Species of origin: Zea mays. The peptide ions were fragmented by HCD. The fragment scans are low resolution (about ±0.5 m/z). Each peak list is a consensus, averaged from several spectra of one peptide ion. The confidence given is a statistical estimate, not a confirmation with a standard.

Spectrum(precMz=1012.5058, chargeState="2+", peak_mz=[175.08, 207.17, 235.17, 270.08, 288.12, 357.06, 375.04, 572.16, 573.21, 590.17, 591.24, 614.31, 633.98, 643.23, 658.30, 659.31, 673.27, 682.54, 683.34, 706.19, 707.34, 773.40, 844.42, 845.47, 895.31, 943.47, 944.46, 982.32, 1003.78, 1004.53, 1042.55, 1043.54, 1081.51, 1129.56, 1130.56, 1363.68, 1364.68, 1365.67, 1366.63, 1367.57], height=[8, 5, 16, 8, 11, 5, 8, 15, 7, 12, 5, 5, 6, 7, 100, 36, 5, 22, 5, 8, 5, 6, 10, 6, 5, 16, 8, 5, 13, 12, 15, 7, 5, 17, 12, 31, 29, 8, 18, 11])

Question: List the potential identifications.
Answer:
  [+42.0106]-SSASNTAPHSVVADPTTLAR (high)

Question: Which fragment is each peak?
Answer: 175.08 = y1 | 270.08 = b3-H2O | 288.12 = b3 | 357.06 = b4-H2O | 375.04 = b4 | 572.16 = b6-H2O | 590.17 = b6 | 591.24 = b6+i | 633.98 = y12^2 | 643.23 = b7-H2O | 658.30 = y6 | 659.31 = y6+i | 682.54 = y13^2 | 773.40 = y7 | 844.42 = y8 | 845.47 = y8+i | 895.31 = b9 | 943.47 = y9 | 944.46 = y9+i | 982.32 = b10 | 1003.78 = prec-H2O^2 | 1042.55 = y10 | 1043.54 = y10+i | 1081.51 = b11 | 1129.56 = y11 | 1130.56 = y11+i | 1363.68 = y13 | 1364.68 = y13+i | 1366.63 = b14 | 1367.57 = b14+i